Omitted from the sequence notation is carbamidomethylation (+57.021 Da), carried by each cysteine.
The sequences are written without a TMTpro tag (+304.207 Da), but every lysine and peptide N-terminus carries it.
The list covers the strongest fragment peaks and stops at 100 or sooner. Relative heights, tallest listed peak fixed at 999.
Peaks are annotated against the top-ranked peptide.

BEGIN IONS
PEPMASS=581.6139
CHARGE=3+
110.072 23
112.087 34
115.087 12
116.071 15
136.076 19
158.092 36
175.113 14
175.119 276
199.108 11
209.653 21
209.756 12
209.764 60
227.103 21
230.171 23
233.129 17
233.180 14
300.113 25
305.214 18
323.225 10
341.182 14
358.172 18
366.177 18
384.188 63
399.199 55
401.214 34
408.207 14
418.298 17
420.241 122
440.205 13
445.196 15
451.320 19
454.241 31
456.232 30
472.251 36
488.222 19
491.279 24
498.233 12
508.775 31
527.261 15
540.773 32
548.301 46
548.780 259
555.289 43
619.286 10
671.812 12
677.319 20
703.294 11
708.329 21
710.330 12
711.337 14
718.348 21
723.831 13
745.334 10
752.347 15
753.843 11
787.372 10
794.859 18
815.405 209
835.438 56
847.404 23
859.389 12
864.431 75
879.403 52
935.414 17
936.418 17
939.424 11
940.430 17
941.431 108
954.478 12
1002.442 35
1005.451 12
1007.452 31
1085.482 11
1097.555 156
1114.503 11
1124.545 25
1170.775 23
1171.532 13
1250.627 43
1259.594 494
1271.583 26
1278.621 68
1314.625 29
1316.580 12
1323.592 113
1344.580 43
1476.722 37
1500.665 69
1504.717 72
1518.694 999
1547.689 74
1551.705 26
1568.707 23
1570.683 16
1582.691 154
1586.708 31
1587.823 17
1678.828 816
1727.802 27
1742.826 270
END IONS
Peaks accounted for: 112.087 [imm. R-NH3]; 136.076 [imm. Y]; 158.092 [y1-NH3]; 175.119 [y1]; 305.214 [intact tag]; 384.188 [y3-NH3]; 401.214 [y3]; 408.207 [y7-CH4SO 2+]; 420.241 [b1]; 440.205 [y7 2+]; 454.241 [y4-H2O]; 472.251 [y4]; 491.279 [b2]; 548.301 [b3]; 555.289 [y5-CH4SO]; 619.286 [y5]; 671.812 [b9 2+]; 708.329 [b4]; 711.337 [b10-H2O 2+]; 718.348 [y6-CH4SO]; 815.405 [y7-CH4SO]; 847.404 [b5-NH3]; 864.431 [b5]; 879.403 [y7]; 1124.545 [b7]; 1259.594 [y11-CH4SO]; 1271.583 [b8]; 1278.621 [b9-CH4SO]; 1323.592 [y11]; 1504.717 [b11-CH4SO]; 1568.707 [b11]; 1742.826 [p]
Peptide call: DAGCRPYM[+15.9949]APER
Confidence: 0.99
Other contenders: none
Mods: oxidation on M8
Formula: C66[13C]7H116N20[15N]2O23S2
Mass error: -0.1 ppm
Matched intensity: 38%
Protein match: mitogen-activated protein kinase kinase (MAP2K4, A0A9F5MPT1)
Residues: 217-228
Taxon: Python bivittatus

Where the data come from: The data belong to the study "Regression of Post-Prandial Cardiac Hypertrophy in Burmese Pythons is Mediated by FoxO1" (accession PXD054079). The sample was sourced from Python bivittatus. The proteins were cleaved with trypsin. Instrument: Q Exactive HF-X. Where isotope peaks gave a fragment's charge, it was converted to its singly charged m/z.